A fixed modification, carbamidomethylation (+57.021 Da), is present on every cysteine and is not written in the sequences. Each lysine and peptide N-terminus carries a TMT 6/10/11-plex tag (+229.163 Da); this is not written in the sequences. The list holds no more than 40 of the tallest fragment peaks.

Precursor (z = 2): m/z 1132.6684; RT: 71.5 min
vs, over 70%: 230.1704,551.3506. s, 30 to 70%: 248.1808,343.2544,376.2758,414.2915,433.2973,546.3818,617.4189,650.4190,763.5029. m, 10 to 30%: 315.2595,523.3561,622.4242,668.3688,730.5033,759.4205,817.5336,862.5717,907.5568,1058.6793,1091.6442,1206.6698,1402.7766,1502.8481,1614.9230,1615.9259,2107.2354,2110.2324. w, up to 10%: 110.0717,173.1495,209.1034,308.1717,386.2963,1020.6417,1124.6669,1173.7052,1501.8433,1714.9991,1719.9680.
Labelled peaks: 376.28 = y1+; 433.30 = y2+; 546.38 = y3+; 617.42 = y4+; 730.50 = y5+; 817.53 = y6+; 1058.68 = y8+; 1173.71 = y9+; 1402.78 = y11+; 1501.84 = y12+; 1614.92 = y13+; 343.25 = b1+; 414.29 = b2+; 551.35 = b3+; 650.42 = b4+; 763.50 = b5+; 862.57 = b6+; 1091.64 = b8+; 1206.67 = b9+; 315.26 = a1+; 386.30 = a2+; 523.36 = a3+; 622.42 = a4+; 209.10 = int. AH; 308.17 = int. AHV; 110.07 = immonium H; 230.17 = whole tag; 1502.85 = y12+ 13C; 1615.93 = y13+ 13C
Likeliest peptide: IAHVLVNDDQLSLAIGK
Assignment confidence: near certain
Modified residues: only the fixed ones
Precursor error: -3.7 ppm
Bond coverage: 14 of 16

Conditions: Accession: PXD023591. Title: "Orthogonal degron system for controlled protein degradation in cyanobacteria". Organism(s): Synechococcus elongatus PCC 7942 = FACHB-805. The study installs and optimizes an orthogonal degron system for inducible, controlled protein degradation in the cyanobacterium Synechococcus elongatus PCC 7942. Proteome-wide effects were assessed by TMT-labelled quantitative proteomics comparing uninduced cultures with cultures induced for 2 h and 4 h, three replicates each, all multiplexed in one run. Proteolysis was carried out with trypsin.